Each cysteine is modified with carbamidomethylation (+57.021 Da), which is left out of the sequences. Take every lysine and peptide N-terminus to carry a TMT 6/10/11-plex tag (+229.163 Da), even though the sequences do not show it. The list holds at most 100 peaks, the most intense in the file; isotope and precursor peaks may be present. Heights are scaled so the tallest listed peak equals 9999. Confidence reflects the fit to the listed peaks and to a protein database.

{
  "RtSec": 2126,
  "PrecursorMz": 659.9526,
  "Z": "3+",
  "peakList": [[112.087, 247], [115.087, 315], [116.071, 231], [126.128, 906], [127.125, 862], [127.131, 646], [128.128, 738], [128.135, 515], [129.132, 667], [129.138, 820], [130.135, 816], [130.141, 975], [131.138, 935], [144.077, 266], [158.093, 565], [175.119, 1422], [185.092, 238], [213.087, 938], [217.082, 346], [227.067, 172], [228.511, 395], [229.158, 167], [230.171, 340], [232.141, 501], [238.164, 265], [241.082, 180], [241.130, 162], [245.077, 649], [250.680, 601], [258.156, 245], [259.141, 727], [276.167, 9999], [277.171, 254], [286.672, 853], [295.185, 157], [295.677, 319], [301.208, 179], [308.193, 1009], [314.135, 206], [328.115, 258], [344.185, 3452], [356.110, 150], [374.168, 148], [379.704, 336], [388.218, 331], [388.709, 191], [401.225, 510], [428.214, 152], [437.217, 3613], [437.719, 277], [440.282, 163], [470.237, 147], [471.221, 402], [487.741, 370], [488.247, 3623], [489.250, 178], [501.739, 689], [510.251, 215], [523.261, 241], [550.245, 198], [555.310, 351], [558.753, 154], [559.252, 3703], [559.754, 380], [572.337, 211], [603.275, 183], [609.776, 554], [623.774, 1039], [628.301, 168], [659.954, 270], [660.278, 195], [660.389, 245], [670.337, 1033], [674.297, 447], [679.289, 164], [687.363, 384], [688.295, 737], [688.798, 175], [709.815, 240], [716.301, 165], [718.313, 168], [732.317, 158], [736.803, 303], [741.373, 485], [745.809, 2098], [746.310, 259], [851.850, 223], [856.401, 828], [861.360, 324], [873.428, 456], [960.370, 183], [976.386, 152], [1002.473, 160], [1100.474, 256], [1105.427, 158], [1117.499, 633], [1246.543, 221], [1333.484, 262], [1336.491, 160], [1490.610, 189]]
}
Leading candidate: ARDDADEDEEDPDTR (high, 99%)
Modifications: only the fixed ones | Theoretical neutral mass: 1976.8398 Da | Error: -1.9 ppm | Explained intensity: 85% | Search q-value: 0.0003 | From protein: V-type proton ATPase subunit B (VMA2, P16140) | Protein positions: 488-502 | Residues whose order the peaks leave open: P12-D13
Peaks accounted for: imm(R-NH3) at 112.087, reporter at 126.128, reporter at 127.125, reporter at 127.131, reporter at 128.128, reporter at 128.135, reporter at 129.132, reporter at 129.138, reporter at 130.135, reporter at 130.141, reporter at 131.138, y1-NH3 at 158.093, y1 at 175.119, internal-DP-CO at 185.092, internal-DP at 213.087, internal-DT at 217.082, internal-DE-H2O at 227.067, b2(2+) at 229.158, whole tag at 230.171, internal-DE at 245.077, y2-H2O at 258.156, y2-NH3 at 259.141, y2 at 276.167, y2 M+1 at 277.171, b3(2+) at 286.672, b1 at 301.208, internal-PDT at 314.135, internal-DPD at 328.115, b4(2+) at 344.185, y3-NH3 at 374.168, b5(2+) at 379.704, b6-H2O(2+) at 428.214, b6(2+) at 437.217, b6(2+) M+1 at 437.719, b2-NH3 at 440.282, y4-H2O at 470.237, y4-NH3 at 471.221, y4 at 488.247, y4 M+1 at 489.250, b7(2+) at 501.739, b8-H2O(2+) at 550.245, b3-NH3 at 555.310, b8(2+) at 559.252, b8(2+) M+1 at 559.754, b3 at 572.337, y5 at 603.275, b9(2+) at 623.774, precursor(3+) at 659.954, b4-NH3 at 670.337, b10-H2O(2+) at 679.289, b4 at 687.363, b10(2+) at 688.295, b10(2+) M+1 at 688.798, y6 at 732.317, b11-H2O(2+) at 736.803, b5-NH3 at 741.373, b11(2+) at 745.809, b11(2+) M+1 at 746.310, b13(2+) at 851.850, b6-NH3 at 856.401, y7 at 861.360, b6 at 873.428, y8 at 976.386, b7 at 1002.473, b8-NH3 at 1100.474, y9 at 1105.427, b8 at 1117.499, b9 at 1246.543, b11 at 1490.610

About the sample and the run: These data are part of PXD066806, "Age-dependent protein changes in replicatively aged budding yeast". The sample material stems from Saccharomyces cerevisiae. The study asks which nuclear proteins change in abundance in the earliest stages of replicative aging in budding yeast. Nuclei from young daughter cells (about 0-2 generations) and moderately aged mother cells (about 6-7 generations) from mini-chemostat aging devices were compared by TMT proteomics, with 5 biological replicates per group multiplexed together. Conditions of this sample: strain: BY4743 (diploid); material: isolated nuclei. The protease used was trypsin. Measurements were performed with Q Exactive as the instrument.